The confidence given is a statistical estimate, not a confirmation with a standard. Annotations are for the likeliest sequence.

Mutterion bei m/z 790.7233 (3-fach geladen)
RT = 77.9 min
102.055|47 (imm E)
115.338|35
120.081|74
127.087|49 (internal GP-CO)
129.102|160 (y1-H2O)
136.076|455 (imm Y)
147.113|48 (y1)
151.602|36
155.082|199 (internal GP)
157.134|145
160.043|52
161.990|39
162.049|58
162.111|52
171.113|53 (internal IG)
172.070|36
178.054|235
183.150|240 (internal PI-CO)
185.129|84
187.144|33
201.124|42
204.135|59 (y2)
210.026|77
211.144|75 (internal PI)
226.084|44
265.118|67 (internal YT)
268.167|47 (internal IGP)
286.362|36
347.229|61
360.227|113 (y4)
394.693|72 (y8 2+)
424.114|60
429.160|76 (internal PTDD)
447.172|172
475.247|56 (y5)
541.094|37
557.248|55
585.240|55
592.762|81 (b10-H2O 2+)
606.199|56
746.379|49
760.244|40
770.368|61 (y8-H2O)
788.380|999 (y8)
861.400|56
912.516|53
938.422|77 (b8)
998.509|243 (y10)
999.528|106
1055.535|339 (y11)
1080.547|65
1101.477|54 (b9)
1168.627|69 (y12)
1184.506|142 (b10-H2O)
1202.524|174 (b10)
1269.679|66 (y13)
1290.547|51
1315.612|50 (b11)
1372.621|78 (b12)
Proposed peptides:
1) DKEHAEVEYTIGPIPTDDGVGK	good
Mods: none | Elemental formula: C103H160N26O38 | Mass error: +4.0 ppm | Share of listed intensity explained: 68% | Bonds covered: 10 of 21 | Protein match: Alpha-mannosidase (RchiOBHm_Chr2g0099201, A0A2P6RLT0) | Protein positions: 697-718 | Precursor neutral mass: 2369.148 Da

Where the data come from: The sample material stems from Rosa x damascena. Recorded for this sample: material: stem cell-derived exosome; extract: SDS-PAGE in-gel tryptic digest. Cleavage enzyme: trypsin. The measurements were made on Q Exactive.